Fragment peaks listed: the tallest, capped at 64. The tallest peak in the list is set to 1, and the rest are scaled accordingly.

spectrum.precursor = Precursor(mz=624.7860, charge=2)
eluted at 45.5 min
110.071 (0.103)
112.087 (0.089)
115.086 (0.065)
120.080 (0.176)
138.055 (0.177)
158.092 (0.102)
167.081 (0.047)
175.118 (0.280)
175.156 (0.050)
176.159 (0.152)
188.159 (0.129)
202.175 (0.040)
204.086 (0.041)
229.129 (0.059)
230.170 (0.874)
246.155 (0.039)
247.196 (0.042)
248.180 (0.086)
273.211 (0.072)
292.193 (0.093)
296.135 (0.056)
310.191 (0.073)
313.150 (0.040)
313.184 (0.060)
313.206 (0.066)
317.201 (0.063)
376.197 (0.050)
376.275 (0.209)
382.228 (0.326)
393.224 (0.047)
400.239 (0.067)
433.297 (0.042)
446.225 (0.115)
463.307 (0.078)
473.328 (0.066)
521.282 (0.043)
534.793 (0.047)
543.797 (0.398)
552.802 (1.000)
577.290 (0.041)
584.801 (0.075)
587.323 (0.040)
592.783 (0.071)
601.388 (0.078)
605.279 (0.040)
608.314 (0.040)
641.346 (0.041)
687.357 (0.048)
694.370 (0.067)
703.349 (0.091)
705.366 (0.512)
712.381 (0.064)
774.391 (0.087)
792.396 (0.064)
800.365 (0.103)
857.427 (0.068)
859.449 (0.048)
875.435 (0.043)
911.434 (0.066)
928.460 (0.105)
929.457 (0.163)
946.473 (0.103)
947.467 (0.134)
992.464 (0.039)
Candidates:
1. (+229.16)-M(+15.99)S(+79.97)PSQFAR (0.99)
Modifications: a TMT 6/10/11-plex tag on the N-terminus, oxidation on M1 and phosphorylation on S2 | Monoisotopic mass: 1247.5573 Da | Intensity explained: 34% | Backbone bonds with an ion: 6 of 7 | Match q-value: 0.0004 | Measured neutral mass: 1247.557 Da | Stretches of unproven order: M1-S2
Labelled peaks:
| m/z | ion |
|---|---|
| 175.12 | y1 |
| 246.16 | y2 |
| 393.22 | y3 |
| 521.28 | y4 |
| 608.31 | y5 |
| 705.37 | y6 |
| 158.09 | y1-NH3 |
| 229.13 | y2-NH3 |
| 376.20 | y3-NH3 |
| 687.36 | y6-H2O |
| 774.39 | y7-H3PO4 |
| 446.23 | b2-H3PO4 |
| 592.78 | precursor-CH4SO²⁺ |
| 313.15 | internal PSQ |
| 112.09 | imm(R-NH3) |
| 120.08 | imm(F) |
| 230.17 | intact tag |

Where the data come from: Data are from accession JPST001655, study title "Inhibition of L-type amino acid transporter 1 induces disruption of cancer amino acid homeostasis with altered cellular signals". The sample was prepared from Homo sapiens. Sample details: material: biliary tract cancer cells; strain: KKU-055; time: 30 min; extract: Fe(III)-IMAC phosphopeptide enrichment. Proteolysis: trypsin. These spectra were measured on Q Exactive.